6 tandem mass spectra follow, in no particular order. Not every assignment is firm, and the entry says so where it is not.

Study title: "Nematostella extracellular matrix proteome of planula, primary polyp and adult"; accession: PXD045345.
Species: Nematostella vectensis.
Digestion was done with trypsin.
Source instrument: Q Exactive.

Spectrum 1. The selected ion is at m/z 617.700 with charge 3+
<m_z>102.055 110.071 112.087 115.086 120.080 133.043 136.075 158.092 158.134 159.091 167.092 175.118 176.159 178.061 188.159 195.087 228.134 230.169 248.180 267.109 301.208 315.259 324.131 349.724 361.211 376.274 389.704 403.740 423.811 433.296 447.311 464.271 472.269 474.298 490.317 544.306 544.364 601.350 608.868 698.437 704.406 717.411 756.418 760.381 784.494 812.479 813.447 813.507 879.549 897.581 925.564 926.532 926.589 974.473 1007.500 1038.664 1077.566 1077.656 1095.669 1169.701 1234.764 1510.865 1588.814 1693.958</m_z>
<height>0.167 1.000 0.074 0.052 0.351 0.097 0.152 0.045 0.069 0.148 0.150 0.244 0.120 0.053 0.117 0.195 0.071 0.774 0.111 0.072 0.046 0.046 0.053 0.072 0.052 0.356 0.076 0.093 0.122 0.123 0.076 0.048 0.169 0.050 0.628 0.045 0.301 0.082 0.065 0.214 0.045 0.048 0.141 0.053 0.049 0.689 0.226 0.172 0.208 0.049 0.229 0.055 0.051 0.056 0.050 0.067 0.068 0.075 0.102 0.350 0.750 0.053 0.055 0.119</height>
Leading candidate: [TMT6plex]-NGALLNIIGHEGGK[TMT6plex] [99%]
PTMs: a TMT 6/10/11-plex tag on the N-terminus and a TMT 6/10/11-plex tag on K14 | Elemental formula: C76[13C]8H141N21[15N]2O23 | Calculated monoisotopic mass: 1850.0780 Da | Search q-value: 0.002
Marked peaks:
376.274 → y1 +K[TMT6plex]
433.296 → y2 +G
490.317 → y3 +G
756.418 → y5 +HE
813.447 → y6 +G
926.532 → y7 +I
472.269 → b3 +[TMT6plex]-NGA
698.437 → b5 +LL
812.479 → b6 +N
925.564 → b7 +I
1095.669 → b9 +IG
601.350 → y4-H2O
717.411 → y12-NH3 2+
1077.656 → b9-H2O
324.131 → int GHE
102.055 → imm. E
110.071 → imm. H
230.169 → intact tag

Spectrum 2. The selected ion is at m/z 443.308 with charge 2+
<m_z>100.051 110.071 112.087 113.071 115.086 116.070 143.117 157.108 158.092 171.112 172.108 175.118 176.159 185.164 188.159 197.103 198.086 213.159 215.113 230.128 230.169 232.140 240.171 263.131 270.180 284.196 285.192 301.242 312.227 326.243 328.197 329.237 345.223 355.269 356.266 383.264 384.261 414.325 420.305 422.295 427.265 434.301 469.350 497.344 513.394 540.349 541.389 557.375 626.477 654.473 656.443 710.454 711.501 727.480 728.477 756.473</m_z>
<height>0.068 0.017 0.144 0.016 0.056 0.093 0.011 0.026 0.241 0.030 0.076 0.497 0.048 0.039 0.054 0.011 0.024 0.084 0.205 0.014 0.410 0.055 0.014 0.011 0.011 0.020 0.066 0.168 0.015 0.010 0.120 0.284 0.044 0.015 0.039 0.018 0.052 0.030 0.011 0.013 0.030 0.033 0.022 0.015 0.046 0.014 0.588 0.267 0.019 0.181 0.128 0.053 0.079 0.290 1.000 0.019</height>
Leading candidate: unidentified

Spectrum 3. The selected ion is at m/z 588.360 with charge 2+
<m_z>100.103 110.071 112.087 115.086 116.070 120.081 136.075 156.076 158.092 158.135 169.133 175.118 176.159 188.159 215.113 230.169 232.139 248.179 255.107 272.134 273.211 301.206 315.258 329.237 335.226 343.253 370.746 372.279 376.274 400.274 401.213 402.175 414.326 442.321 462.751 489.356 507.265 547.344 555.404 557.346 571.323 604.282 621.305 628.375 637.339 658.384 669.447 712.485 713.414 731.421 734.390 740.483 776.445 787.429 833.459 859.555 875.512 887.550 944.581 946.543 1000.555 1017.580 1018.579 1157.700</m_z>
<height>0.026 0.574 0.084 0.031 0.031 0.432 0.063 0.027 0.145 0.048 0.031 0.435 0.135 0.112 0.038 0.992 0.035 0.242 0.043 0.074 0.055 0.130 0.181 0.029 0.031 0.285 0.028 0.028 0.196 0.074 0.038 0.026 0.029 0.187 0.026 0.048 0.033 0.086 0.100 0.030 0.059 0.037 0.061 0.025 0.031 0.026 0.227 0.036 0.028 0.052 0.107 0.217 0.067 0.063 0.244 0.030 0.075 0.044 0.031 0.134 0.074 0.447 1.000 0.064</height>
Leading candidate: [TMT6plex]-IVLNAFNR [98%]
PTMs: a TMT 6/10/11-plex tag on the N-terminus | Elemental formula: C51[13C]4H91N14[15N]O13 | Calculated monoisotopic mass: 1174.7025 Da | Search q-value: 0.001
Marked peaks:
175.118 → y1 +R
507.265 → y4 +AFN
621.305 → y5 +N
734.390 → y6 +L
833.459 → y7 +V
343.253 → b1 +[TMT6plex]-I
442.321 → b2 +V
555.404 → b3 +L
669.447 → b4 +N
740.483 → b5 +A
887.550 → b6 +F
158.092 → y1-NH3
272.134 → y2-NH3
604.282 → y5-NH3
315.258 → a1
414.326 → a2
712.485 → a5
859.555 → a6
112.087 → imm. R-NH3
120.081 → imm. F
230.169 → intact tag

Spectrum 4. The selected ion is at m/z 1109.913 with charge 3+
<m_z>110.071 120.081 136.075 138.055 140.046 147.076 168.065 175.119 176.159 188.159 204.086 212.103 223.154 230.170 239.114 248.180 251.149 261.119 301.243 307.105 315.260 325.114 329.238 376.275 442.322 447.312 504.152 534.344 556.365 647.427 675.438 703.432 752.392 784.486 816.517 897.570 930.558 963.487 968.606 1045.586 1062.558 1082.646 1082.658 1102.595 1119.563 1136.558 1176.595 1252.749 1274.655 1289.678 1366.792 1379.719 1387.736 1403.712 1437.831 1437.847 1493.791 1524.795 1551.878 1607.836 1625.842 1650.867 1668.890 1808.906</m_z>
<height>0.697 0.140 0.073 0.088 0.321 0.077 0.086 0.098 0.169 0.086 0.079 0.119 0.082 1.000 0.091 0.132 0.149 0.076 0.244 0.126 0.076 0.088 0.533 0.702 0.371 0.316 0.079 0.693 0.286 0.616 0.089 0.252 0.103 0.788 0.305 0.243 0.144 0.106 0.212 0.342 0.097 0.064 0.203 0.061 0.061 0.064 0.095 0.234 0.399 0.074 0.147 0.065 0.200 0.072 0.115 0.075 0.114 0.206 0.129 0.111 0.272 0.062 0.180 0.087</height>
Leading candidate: no reliable match

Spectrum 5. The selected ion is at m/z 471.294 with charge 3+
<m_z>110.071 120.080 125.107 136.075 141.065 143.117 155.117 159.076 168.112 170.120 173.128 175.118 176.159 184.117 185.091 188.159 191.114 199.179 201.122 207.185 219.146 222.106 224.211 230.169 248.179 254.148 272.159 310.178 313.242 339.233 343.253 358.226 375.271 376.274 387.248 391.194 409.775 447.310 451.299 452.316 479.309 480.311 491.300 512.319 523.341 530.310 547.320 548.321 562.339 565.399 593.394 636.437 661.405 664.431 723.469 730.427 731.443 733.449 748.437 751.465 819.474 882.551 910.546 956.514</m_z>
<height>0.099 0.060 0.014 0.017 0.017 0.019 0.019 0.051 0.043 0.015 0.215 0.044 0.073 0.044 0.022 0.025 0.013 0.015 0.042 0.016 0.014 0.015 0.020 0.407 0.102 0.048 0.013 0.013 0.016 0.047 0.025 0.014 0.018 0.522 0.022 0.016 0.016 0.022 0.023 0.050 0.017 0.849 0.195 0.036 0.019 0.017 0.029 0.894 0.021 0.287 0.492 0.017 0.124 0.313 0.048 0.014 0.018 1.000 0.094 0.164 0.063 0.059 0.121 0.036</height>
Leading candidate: [TMT6plex]-HLLASLGDK[TMT6plex] [99%]
PTMs: a TMT 6/10/11-plex tag on the N-terminus and a TMT 6/10/11-plex tag on K9 | Elemental formula: C58[13C]8H112N14[15N]2O17 | Calculated monoisotopic mass: 1410.8600 Da | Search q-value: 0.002
Marked peaks:
376.274 → y1 +K[TMT6plex]
491.300 → y2 +D
548.321 → y3 +G
661.405 → y4 +L
748.437 → y5 +S
819.474 → y6 +A
184.117 → b1 2+ +[TMT6plex]-H
480.311 → b2 +L
593.394 → b3 +L
664.431 → b4 +A
751.465 → b5 +S
530.310 → y3-H2O
730.427 → y5-H2O
733.449 → b5-H2O
339.233 → a1
452.316 → a2
565.399 → a3
636.437 → a4
723.469 → a5
141.065 → int AS-H2O
159.076 → int AS
173.128 → int SL-CO
201.122 → int SL
254.148 → int LAS-H2O
272.159 → int LAS
110.071 → imm. H
230.169 → intact tag

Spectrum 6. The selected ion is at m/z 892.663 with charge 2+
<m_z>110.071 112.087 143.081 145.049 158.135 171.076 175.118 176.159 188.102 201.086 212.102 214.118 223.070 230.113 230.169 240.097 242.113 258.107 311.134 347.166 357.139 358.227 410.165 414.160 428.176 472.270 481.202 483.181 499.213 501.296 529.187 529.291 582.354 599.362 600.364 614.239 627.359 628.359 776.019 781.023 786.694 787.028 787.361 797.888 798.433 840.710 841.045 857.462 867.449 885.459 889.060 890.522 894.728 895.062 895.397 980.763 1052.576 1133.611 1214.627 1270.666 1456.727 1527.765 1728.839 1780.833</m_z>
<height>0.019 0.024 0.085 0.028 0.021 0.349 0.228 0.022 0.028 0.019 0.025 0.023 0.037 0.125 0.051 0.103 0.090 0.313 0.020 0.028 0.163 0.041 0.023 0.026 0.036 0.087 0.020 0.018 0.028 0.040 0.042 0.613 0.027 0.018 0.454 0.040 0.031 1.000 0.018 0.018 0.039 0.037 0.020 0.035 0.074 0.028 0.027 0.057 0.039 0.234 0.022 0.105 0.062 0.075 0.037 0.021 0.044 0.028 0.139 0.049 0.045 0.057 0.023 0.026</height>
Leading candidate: no reliable match